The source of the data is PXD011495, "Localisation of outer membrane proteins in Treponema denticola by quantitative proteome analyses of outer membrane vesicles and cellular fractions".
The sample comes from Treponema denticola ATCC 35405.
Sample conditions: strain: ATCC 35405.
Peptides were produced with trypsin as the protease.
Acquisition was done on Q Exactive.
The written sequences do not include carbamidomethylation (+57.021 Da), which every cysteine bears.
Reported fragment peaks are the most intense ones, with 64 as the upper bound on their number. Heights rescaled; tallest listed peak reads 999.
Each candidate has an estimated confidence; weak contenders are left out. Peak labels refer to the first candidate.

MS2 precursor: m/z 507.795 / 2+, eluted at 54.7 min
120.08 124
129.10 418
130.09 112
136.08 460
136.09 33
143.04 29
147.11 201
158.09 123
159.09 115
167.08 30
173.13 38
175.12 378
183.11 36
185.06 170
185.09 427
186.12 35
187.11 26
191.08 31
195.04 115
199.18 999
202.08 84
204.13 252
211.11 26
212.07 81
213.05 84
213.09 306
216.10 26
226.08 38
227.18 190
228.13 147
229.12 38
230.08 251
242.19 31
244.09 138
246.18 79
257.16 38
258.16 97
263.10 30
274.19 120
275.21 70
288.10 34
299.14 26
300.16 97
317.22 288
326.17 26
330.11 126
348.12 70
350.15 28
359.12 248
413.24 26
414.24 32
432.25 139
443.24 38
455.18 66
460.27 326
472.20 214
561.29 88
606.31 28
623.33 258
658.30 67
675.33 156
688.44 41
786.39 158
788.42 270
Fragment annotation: {"y1": 147.11, "y2": 204.13, "y3": 317.22, "y4": 432.25, "y5": 561.29, "y6": 675.33, "y7": 788.42, "b2": 227.18, "y1-18": 129.10, "y1-17": 130.09, "y2-18": 186.12, "y2-17": 187.11, "y6-17": 658.30, "a2": 199.18, "internal NED": 359.12, "internal LNED": 472.20}
Match: LILNEDLGK
P(correct): 0.99
Could also be: none close
Formula: C45H79N11O15; Theoretical neutral mass: 1013.5757 Da; Share of listed intensity explained: 42%; Cleavages seen: 7 of 8; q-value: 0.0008; Protein match: Uncharacterized protein (TDE_1489, Q73ML9); Neutral mass: 1013.575 Da